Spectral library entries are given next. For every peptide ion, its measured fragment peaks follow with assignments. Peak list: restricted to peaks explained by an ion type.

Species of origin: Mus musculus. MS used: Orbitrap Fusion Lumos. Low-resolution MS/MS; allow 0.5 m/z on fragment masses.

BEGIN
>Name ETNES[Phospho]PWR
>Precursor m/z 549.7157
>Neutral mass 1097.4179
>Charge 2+
175.1: 1000 (y1), 203.1: 340 (a2), 213.0: 354 (b2-H2O), 231.1: 332 (b2), 313.2: 257 (y4++)
361.3: 469 (y2), 458.3: 974 (y3), 474.4: 305 (b4), 527.3: 388 (y4-H3PO4), 656.3: 443 (y5-H3PO4)
770.3: 285 (y6-H3PO4)
END
Certainty: firm, 99%